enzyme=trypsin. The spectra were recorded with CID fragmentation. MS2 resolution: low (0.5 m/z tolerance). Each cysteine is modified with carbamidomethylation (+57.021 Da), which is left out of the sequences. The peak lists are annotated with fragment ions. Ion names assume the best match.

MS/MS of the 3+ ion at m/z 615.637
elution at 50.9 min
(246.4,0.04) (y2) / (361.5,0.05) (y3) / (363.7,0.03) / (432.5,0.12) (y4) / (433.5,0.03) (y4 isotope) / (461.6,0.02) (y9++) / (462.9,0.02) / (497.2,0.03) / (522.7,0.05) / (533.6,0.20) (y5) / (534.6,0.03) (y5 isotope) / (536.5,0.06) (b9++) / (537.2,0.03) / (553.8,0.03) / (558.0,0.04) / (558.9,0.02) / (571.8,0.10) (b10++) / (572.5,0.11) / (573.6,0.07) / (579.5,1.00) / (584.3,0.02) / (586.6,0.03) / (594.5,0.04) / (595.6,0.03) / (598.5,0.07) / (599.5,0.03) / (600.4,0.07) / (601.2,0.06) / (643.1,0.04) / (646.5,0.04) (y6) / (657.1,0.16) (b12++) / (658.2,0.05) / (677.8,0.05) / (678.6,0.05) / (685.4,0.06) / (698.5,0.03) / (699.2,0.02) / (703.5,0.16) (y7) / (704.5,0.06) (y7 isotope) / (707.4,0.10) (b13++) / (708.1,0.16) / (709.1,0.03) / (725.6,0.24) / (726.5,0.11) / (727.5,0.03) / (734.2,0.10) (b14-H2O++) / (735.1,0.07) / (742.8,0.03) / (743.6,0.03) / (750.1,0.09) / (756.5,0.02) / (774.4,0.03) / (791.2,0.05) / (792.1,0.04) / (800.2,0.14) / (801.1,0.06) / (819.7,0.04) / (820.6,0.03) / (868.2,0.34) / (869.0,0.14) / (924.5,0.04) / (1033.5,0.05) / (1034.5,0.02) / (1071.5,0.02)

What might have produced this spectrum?
VDDHICLAFAGLTADAR - near certain

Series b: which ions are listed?
b9, b10, b12 and b13.

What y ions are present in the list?
y2, y3, y4, y5, y6, y7 and y9.